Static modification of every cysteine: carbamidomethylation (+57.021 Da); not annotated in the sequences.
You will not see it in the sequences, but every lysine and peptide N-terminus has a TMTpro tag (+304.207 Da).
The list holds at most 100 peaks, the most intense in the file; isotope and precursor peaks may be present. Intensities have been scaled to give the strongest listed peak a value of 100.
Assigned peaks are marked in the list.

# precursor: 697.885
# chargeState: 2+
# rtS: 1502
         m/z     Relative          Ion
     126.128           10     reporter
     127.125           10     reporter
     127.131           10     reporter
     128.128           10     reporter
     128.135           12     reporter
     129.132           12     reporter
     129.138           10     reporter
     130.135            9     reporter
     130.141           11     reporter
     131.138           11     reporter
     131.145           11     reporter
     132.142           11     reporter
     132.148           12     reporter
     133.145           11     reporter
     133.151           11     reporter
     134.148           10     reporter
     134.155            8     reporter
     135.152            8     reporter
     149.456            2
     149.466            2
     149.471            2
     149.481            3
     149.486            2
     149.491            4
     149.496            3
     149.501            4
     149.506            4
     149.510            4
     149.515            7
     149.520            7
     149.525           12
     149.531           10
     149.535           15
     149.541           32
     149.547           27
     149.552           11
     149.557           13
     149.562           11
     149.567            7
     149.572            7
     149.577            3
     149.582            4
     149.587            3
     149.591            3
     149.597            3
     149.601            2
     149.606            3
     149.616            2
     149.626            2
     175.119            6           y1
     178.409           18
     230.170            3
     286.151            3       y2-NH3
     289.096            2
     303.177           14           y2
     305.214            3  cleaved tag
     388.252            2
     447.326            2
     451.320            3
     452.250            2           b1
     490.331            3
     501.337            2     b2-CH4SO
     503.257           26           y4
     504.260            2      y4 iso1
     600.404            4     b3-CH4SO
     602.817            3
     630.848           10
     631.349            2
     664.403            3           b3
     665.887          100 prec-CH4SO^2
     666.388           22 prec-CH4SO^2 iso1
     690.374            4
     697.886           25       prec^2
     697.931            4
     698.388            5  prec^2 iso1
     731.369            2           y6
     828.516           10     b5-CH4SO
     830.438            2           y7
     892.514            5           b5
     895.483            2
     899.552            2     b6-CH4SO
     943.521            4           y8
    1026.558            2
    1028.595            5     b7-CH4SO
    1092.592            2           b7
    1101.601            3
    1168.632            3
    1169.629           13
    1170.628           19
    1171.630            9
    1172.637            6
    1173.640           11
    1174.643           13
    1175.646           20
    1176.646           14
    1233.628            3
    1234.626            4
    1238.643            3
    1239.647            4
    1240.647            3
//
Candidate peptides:
  M[Oxidation]LVLDAEQR (confidence 90%)
Modifications: oxidation on M1; Formula: C53[13C]7H104N14[15N]2O19S; Bonds covered: 6 of 8; Organism: Homo sapiens; Observed mass: 1393.755 Da

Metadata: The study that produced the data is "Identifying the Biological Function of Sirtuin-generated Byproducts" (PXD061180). The material is from Homo sapiens. Conditions of this sample: strain: HCT116; material: cell lysate; extract: soluble fraction after 48-58 °C heat gradient; multiplexed treatments: water control, O-acetyl-ADP-ribose, ADP-ribose, nicotinamide, NAD, AMP (1 mM each). Peptides were produced with trypsin as the protease. Precursors were fragmented using HCD; instrument: Orbitrap Fusion Lumos.